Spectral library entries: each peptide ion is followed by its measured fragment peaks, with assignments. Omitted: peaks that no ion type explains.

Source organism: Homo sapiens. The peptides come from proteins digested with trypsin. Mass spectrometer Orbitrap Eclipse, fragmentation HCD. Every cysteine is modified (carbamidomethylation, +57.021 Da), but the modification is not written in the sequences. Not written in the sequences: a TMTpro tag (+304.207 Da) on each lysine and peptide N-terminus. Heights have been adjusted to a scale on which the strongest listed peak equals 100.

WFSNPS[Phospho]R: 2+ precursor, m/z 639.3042
{"mz": 175.118, "i": 2} y1
{"mz": 212.102, "i": 1} internal NP
{"mz": 305.213, "i": 2} whole tag
{"mz": 341.192, "i": 9} y3-H3PO4
{"mz": 455.235, "i": 2} y4-H3PO4
{"mz": 463.298, "i": 3} a1
{"mz": 491.293, "i": 6} b1
{"mz": 542.266, "i": 2} y5-H3PO4
{"mz": 590.313, "i": 100} prec-H3PO4^2+
{"mz": 610.366, "i": 1} a2
{"mz": 689.334, "i": 4} y6-H3PO4
{"mz": 707.382, "i": 1} b3-H2O
{"mz": 725.392, "i": 4} b3
{"mz": 811.439, "i": 2} a4
{"mz": 821.425, "i": 2} b4-H2O
{"mz": 839.434, "i": 8} b4
How sure: 98%